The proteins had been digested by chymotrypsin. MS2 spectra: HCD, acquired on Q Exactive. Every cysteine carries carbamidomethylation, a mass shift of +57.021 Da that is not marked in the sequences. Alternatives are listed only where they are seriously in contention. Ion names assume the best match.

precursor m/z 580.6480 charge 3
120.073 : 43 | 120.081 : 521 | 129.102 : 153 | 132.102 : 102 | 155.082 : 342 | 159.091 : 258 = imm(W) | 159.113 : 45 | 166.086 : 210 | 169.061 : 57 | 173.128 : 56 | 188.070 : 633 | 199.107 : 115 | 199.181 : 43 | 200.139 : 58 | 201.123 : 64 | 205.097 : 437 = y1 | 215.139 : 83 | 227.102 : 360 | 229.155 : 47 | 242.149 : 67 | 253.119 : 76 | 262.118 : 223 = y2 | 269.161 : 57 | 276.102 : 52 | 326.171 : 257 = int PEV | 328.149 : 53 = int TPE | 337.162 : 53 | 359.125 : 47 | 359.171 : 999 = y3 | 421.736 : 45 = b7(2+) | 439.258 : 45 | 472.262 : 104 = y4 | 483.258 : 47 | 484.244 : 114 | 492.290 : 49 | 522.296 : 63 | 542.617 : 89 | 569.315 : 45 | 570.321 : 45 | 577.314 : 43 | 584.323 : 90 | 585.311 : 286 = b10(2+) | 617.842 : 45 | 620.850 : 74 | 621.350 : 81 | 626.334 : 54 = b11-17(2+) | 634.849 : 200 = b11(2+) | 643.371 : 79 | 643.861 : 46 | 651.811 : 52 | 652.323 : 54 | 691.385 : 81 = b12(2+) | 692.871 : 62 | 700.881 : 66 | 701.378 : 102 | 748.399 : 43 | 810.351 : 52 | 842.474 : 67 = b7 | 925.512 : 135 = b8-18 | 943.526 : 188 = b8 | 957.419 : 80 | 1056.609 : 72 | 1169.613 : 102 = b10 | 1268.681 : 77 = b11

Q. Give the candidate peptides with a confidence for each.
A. KRELDSITPEVLPGW
Confidence in the match: 0.99

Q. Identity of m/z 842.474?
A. m/z 842.474: b7, the first 7 residues (KRELDSI), charge 1+.

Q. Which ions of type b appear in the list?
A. b7, b8, b10, b11 and b12.